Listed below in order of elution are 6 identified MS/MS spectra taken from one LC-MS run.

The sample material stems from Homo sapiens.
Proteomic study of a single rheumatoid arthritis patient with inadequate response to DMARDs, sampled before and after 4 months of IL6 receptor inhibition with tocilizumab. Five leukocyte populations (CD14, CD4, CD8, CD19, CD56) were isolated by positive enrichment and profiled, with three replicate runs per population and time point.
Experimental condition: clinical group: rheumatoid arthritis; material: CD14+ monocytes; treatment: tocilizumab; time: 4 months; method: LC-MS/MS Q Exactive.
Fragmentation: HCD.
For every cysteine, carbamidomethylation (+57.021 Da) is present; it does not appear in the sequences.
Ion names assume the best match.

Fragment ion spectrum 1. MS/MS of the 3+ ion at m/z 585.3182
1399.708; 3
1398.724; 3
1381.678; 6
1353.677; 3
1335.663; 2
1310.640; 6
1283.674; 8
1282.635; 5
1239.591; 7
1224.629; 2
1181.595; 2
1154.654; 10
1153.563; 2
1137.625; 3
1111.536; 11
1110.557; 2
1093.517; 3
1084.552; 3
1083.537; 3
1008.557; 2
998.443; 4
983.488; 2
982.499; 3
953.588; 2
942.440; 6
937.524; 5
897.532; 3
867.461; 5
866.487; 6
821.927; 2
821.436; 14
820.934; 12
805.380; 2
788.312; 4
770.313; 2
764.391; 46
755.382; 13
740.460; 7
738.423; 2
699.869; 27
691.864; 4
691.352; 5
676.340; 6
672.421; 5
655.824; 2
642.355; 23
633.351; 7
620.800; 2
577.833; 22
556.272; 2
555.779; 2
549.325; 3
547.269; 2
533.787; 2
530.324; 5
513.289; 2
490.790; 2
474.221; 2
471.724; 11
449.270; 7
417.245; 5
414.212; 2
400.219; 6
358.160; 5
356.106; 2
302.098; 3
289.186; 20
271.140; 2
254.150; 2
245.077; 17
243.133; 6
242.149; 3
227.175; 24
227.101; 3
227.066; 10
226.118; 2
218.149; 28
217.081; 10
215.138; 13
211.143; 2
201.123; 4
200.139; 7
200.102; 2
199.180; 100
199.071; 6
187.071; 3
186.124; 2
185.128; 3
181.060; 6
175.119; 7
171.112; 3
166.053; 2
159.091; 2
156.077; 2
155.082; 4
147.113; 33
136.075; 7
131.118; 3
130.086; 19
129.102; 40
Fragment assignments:
mz,ion
147.113,y1+
218.149,y2+
289.186,y3+
417.245,y4+
530.324,y5+
740.460,y7+
953.588,y9+
549.325,y11++
1154.654,y12+
577.833,y12++
642.355,y13++
1398.724,y14+
699.869,y14++
764.391,y15++
820.934,y16++
227.175,b2+
1111.536,b11+
556.272,b11++
1224.629,b12+
129.102,y1-H2O+
130.086,y1-NH3+
200.139,y2-H2O+
201.123,y2-NH3+
400.219,y4-NH3+
1137.625,y12-NH3+
633.351,y13-H2O++
691.352,y14-NH3++
755.382,y15-H2O++
1093.517,b11-H2O+
547.269,b11-H2O++
199.180,a2+
1083.537,a11+
187.071,internal EG
200.102,internal QA
211.143,internal PL
215.138,internal LE-CO
217.081,internal ED-CO
227.066,internal ED-H2O
242.149,internal LQ
243.133,internal LE
245.077,internal ED
271.140,internal QAA
302.098,internal DEG
358.160,internal LED
821.436,y16++ 13C
Matches:
1) LLEDEGGSGRPLLQAAK (confidence 99%)
Formula: C75H128N22O26
Precursor mass error: -2.4 ppm
Stretches of unproven order: G7-S8, G9-R10

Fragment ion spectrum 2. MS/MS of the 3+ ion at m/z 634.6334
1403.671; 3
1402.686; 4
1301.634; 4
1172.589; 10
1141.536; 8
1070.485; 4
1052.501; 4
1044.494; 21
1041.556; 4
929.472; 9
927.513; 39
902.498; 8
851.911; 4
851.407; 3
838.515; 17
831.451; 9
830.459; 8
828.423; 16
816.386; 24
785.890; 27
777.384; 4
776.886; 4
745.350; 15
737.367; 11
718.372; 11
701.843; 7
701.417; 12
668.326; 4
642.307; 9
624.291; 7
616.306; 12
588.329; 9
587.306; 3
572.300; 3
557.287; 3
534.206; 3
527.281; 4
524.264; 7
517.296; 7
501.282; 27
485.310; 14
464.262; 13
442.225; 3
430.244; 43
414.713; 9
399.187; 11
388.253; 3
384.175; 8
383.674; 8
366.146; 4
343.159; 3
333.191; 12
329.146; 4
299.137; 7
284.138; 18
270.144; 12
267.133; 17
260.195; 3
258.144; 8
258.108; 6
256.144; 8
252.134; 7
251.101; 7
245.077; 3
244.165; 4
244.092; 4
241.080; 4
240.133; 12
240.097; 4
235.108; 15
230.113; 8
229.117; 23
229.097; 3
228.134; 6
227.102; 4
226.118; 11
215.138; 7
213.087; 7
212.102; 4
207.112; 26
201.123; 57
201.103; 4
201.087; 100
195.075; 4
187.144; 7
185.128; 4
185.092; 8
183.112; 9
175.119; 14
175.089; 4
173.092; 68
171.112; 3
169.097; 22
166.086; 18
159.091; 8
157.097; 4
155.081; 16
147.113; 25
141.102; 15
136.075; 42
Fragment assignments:
mz,ion
147.113,y1+
333.191,y2+
430.244,y3+
501.282,y4+
616.306,y5+
745.350,y6+
816.386,y7+
929.472,y8+
1044.494,y9+
1172.589,y10+
1301.634,y11+
1402.686,y12+
701.843,y12++
737.367,y13++
785.890,y14++
524.264,y14+++
851.407,y15++
201.087,b2+
207.112,y3-NH3++
776.886,y14-H2O++
173.092,a2+
252.134,internal PAT-H2O
270.144,internal PAT
399.187,internal PATE
527.281,internal PATEK
642.307,internal PATEKD
159.091,immonium W
777.384,y14-H2O++ 13C
851.911,y15++ 13C
Matches:
1) AEMPATEKDLAEDAPWK (confidence 99%)
Formula: C83H128N20O29S
Precursor mass error: -4.9 ppm
Stretches of unproven order: A1-E2

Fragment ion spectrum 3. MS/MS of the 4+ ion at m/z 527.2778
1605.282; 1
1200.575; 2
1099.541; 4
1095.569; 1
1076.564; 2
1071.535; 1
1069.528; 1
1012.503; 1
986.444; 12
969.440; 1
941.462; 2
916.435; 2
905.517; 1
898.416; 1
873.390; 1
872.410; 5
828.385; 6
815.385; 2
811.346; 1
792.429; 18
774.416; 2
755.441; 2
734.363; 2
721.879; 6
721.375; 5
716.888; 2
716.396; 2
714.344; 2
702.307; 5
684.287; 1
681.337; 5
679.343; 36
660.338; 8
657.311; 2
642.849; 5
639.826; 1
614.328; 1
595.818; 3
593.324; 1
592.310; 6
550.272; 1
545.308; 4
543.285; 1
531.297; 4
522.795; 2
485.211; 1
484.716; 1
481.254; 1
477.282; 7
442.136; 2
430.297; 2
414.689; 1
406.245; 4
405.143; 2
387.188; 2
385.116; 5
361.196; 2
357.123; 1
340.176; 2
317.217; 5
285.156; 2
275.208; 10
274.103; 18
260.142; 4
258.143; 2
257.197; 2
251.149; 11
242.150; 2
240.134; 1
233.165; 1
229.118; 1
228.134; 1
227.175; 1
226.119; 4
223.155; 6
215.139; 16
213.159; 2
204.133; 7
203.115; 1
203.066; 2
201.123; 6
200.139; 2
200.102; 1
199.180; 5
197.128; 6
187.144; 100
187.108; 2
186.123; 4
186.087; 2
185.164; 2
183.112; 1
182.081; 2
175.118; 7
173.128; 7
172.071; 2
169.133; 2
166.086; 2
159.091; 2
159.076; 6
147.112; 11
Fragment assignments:
mz,ion
147.112,y1+
275.208,y2+
406.245,y3+
477.282,y4+
592.310,y5+
679.343,y6+
340.176,y6++
792.429,y7+
905.517,y8+
1076.564,y10+
215.139,b2+
916.435,b9+
1200.575,b12+
257.197,y2-H2O+
774.416,y7-H2O+
197.128,b2-H2O+
898.416,b9-H2O+
1012.503,b10-NH3+
1069.528,b11-NH3+
187.144,a2+
159.076,internal SA
172.071,internal NG
173.128,internal IS-CO
183.112,internal IS-H2O
186.087,internal AN
199.180,internal II-CO
200.139,internal NI-CO
201.123,internal IS
203.066,internal SD
227.175,internal II
228.134,internal NI
240.134,internal KE-H2O
258.143,internal KE
260.142,internal MK
274.103,internal SDA
285.156,internal IGN
387.188,internal ISDA
405.143,internal SDAM
Matches:
1) TISANGDKEIGNIISDAMKK via the M+1 peak (confidence 90%)
Formula: C88H153N25O32S
Stretches of unproven order: T1-I2, S3-E9, G11-N12

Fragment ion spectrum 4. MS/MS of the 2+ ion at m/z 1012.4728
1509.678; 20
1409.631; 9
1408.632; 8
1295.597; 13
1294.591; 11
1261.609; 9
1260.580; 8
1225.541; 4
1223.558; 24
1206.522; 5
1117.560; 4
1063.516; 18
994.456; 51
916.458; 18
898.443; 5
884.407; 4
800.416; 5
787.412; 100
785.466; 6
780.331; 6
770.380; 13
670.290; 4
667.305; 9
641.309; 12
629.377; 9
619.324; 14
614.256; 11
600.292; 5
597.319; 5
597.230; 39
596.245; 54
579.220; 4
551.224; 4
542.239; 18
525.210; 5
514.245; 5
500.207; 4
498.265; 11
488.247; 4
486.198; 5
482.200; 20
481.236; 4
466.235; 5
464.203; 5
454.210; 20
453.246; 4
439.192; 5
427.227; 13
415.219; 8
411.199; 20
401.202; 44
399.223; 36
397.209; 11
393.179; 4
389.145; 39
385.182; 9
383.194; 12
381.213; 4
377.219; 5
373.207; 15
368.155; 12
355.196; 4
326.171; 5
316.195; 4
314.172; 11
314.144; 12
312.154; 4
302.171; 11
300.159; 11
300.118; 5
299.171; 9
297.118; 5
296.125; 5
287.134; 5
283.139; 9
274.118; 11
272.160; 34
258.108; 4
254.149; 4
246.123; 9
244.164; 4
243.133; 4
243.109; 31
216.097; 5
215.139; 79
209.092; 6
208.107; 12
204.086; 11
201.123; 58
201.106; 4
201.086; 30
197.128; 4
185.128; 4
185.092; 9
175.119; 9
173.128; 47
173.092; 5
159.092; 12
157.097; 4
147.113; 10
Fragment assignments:
mz,ion
147.113,y1+
377.219,y3+
619.324,y5+
787.412,y7+
916.458,y8+
1063.516,y9+
1223.558,y10+
1294.591,y11+
1408.632,y12+
1509.678,y13+
201.123,b2+
272.160,b3+
401.202,b4+
800.416,b8+
770.380,y7-NH3+
898.443,y8-H2O+
1206.522,y10-NH3+
254.149,b3-H2O+
383.194,b4-H2O+
597.319,b6-H2O+
173.128,a2+
244.164,a3+
373.207,a4+
283.139,internal PAN
287.134,internal TNA
314.144,internal ANQ
314.172,internal AEI
411.199,internal PANQ
415.219,internal AEIT
542.239,internal PANQM
641.309,internal PANQMV
1295.597,y11+ 13C
1409.631,y12+ 13C
Matches:
1) TVAEITNACFEPANQMVK via the M+1 peak (confidence 90%)
Formula: C86H139N23O29S2
Stretches of unproven order: T1-V2, P12-A13, N14-Q15, M16-V17

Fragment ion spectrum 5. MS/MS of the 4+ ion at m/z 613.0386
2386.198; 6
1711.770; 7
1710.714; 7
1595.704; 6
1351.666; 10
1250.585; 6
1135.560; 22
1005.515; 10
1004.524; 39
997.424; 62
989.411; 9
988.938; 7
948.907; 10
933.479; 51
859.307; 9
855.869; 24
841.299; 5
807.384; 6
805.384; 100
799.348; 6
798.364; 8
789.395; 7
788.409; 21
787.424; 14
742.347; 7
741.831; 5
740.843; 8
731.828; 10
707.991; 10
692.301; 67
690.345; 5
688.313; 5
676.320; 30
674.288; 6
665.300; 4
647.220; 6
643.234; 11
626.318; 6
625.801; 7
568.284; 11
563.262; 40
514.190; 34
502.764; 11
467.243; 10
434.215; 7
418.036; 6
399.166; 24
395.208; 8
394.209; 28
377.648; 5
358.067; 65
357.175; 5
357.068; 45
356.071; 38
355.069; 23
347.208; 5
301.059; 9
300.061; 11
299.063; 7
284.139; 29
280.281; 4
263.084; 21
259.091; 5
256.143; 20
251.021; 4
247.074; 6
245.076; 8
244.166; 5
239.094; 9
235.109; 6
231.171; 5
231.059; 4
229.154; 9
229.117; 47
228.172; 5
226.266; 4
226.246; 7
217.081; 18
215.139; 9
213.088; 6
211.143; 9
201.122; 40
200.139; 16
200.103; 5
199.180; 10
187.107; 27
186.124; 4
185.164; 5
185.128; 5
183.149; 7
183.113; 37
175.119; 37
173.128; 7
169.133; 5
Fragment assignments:
mz,ion
175.119,y1+
434.215,y3+
563.262,y4+
692.301,y5+
805.384,y6+
933.479,y7+
467.243,y7++
1004.524,y8+
502.764,y8++
1135.560,y9+
568.284,y9++
1250.585,y10+
625.801,y10++
676.320,y11++
740.843,y12++
1595.704,y13+
798.364,y13++
1710.714,y14+
855.869,y14++
948.907,y15++
997.424,y16++
665.300,y16+++
707.991,y17+++
229.117,b2+
674.288,y5-H2O+
731.828,y12-H2O++
988.938,y16-NH3++
201.122,a2+
200.139,internal AK
217.081,internal TD
228.172,internal VK
231.059,internal DD
245.076,internal DE
247.074,internal DM
256.143,internal PW-CO
259.091,internal EE
284.139,internal PW
399.166,internal PWD
514.190,internal PWDD
643.234,internal PWDDE
Matches:
1) LDVKPWDDETDMAKLEECVR (confidence 99%)
Formula: C104H165N27O37S2
Precursor mass error: -2.0 ppm
Stretches of unproven order: L1-D2, C18-V19

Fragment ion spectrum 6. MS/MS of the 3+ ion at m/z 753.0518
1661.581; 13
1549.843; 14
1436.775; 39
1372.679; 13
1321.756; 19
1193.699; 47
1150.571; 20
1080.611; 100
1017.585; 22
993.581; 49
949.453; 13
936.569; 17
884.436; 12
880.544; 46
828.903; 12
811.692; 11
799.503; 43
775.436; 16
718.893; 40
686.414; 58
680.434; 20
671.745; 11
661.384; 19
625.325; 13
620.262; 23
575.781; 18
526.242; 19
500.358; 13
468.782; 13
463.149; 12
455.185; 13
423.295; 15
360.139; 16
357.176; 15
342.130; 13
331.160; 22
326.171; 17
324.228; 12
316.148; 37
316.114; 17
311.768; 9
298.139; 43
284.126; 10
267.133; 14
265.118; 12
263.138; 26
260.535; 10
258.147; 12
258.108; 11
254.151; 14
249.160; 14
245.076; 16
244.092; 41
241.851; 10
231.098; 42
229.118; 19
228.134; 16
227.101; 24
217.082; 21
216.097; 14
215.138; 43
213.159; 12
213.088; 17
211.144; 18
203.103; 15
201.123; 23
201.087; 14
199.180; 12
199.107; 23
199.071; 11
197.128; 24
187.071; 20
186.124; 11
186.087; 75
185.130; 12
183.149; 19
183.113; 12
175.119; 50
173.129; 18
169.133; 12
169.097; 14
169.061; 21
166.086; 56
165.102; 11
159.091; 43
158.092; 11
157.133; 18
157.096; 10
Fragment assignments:
mz,ion
175.119,y1+
500.358,y4+
686.414,y6+
799.503,y7+
936.569,y8+
468.782,y8++
993.581,y9+
1080.611,y10+
1193.699,y11+
1321.756,y13+
661.384,y13++
1436.775,y14+
718.893,y14++
1549.843,y15+
775.436,y15++
186.087,b2+
169.061,b2-NH3+
158.092,a2+
244.092,internal DGA
342.130,internal TEE-H2O
357.176,internal IDGA
360.139,internal TEE
Matches:
1) ANTEEYIDGALSGHLGEVLIR (confidence 99%)
Formula: C98H157N27O34
Precursor mass error: -2.2 ppm
Stretches of unproven order: A1-N2, T3-Y6, G9-A10, G16-E17, V18-I20